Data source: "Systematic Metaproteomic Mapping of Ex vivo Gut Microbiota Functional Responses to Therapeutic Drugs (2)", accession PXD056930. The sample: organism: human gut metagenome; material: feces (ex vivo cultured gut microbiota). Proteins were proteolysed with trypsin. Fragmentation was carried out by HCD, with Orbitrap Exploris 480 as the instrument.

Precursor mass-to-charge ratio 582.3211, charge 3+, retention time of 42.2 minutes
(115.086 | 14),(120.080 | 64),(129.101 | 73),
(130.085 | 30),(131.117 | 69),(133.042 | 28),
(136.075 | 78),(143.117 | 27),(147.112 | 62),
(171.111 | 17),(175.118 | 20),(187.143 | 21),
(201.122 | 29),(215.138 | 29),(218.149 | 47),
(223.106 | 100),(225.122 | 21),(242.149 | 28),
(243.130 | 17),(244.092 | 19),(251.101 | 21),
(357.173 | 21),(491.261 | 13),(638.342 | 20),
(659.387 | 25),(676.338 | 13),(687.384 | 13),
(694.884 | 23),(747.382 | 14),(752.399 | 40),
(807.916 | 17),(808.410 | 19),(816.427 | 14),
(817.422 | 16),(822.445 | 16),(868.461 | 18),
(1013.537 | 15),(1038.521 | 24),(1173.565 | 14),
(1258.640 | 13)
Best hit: LQDLGFDRLPVC[Carbamidomethyl]IAK
How sure: very high
Modified residues: carbamidomethylation on C12; Elemental formula: C78H129N21O22S; Theoretical neutral mass: 1743.9342 Da; Precursor mass error: +4.2 ppm; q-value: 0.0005; Measured neutral mass: 1743.941 Da
Identified fragments: 129.101 -> y1-H2O+, 120.080 -> immonium F, 147.112 -> y1+, 218.149 -> y2+, 752.399 -> y13++, 130.085 -> y1-NH3+, 201.122 -> y2-NH3+, 242.149 -> b2+, 133.042 -> immonium C(cam), 694.884 -> y12++, 357.173 -> b3+, 225.122 -> b2-NH3+, 638.342 -> y11++, 807.916 -> y14-NH3++, 816.427 -> y14++, 687.384 -> y6+, 491.261 -> y4+